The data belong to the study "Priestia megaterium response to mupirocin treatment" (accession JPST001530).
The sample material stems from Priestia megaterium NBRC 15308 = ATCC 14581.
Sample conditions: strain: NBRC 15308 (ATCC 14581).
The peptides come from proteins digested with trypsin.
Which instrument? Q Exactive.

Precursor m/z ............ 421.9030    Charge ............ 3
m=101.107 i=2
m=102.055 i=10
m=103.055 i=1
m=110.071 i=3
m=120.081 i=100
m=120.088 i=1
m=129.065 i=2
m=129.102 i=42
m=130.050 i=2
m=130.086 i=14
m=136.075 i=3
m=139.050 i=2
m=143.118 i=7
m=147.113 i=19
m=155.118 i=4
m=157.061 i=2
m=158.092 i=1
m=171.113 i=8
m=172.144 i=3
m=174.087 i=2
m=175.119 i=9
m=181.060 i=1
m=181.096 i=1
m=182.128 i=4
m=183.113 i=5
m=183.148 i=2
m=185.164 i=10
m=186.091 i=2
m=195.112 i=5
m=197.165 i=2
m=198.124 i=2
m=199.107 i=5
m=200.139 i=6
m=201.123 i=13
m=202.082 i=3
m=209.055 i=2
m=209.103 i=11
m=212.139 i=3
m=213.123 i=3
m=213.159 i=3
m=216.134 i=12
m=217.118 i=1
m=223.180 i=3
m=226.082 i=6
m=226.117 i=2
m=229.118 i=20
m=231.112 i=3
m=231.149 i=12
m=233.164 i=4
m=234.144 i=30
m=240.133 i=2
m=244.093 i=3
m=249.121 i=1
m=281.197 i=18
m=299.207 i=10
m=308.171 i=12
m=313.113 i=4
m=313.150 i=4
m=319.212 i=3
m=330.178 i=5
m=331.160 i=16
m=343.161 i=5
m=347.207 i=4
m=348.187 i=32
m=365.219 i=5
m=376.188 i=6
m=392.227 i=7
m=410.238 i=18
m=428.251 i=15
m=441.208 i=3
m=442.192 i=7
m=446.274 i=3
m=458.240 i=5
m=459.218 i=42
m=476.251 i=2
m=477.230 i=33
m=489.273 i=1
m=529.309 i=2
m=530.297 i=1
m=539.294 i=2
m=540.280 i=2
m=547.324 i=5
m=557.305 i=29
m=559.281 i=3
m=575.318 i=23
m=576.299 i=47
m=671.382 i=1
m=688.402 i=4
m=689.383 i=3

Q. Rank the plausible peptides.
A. KAVEFLVENSK (prob. 99%)

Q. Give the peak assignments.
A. y_1 = 147.113; y_2 = 234.144; y_3 = 348.187; y_4 = 477.230; y_5 = 576.299; y_6 = 689.383; b_2 = 200.139; b_3 = 299.207; b_4 = 428.251; b_5 = 575.318; b_6 = 688.402; y_1-18 = 129.102; y_1-17 = 130.086; y_2-18 = 216.134; y_2-17 = 217.118; y_3-18 = 330.178; y_3-17 = 331.160; y_4-18 = 459.218; b_2-18 = 182.128; b_2-17 = 183.113; b_3-18 = 281.197; b_4-18 = 410.238; b_5-18 = 557.305; b_6-17 = 671.382; a_1 = 101.107; a_2 = 172.144; a_5 = 547.324; int(AV-28) = 143.118; int(AV) = 171.113; int(NS-28) = 174.087; int(LV-28) = 185.164; int(VE-28) = 201.123; int(NS) = 202.082; int(LV) = 213.159; int(EN-18) = 226.082; int(VE) = 229.118; int(EN) = 244.093; int(VEN) = 343.161; int(VEF) = 376.188; int(VEFL) = 489.273; imm. E = 102.055; imm. F = 120.081

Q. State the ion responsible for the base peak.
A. The ion imm. F gives the peak at m/z 120.081; it corresponds to the immonium ion of phenylalanine.

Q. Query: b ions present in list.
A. b2, b3, b4, b5 and b6.

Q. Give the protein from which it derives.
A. Trigger factor (tig, A0A0B6AMQ8), residues 415 to 425.

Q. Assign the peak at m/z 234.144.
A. The ion observed at m/z 234.144 is y_2. It represents the last 2 residues (SK), charge 1+.